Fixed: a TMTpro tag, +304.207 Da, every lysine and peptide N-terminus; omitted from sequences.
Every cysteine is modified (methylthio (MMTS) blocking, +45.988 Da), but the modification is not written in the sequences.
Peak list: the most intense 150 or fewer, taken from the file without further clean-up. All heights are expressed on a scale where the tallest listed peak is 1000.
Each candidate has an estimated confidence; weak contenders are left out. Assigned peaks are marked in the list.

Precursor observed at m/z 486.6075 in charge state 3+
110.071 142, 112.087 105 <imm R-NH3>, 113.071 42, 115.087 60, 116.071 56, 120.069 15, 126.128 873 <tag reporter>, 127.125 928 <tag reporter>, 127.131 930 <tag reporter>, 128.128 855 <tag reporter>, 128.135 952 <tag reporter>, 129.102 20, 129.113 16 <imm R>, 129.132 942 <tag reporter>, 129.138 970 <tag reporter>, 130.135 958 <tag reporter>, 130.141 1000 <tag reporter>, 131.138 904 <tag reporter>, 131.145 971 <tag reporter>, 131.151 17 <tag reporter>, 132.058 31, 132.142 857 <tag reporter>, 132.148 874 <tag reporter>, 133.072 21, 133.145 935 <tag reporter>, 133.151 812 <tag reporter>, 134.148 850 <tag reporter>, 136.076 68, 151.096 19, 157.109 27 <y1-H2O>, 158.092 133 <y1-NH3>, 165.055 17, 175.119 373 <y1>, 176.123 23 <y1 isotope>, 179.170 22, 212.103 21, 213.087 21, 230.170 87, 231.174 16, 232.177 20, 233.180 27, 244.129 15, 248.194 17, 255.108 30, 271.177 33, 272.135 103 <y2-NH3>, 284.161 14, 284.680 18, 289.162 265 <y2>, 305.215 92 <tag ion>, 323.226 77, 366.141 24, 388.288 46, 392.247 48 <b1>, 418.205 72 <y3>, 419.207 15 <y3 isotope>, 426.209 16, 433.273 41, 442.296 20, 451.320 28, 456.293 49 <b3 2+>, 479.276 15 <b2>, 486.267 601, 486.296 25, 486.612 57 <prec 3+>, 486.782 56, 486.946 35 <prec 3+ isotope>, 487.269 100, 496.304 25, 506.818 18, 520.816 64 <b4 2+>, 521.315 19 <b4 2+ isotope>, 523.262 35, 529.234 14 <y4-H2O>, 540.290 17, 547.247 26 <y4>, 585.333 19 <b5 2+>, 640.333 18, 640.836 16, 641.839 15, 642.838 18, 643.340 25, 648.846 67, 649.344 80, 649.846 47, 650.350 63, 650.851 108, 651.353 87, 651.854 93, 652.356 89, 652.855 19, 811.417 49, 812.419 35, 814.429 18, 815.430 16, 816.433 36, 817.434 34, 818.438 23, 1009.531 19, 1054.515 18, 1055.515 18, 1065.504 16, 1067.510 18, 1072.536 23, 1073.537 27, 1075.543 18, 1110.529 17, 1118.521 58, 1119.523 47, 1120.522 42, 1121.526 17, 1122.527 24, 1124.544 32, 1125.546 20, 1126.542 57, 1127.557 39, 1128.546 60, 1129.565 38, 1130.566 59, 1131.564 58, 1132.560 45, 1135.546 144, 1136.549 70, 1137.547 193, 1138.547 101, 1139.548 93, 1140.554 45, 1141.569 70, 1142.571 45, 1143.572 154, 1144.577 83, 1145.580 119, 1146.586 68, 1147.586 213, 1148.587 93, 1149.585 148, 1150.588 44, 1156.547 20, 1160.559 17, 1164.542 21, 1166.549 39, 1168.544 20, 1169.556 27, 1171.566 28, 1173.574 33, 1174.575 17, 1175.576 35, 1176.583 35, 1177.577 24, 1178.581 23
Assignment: SSKEENR
Est. probability: 99%
Theoretical neutral mass: 1456.8131 Da
Explained intensity: 74%
Observed mass: 1456.801 Da

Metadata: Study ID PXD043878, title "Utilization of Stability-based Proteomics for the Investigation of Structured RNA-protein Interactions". The specimen is from Homo sapiens. Conditions of this sample: strain: LNCaP; material: nuclear lysate. Proteolysis: trypsin. MS2 spectra: HCD, acquired on Orbitrap Exploris 480.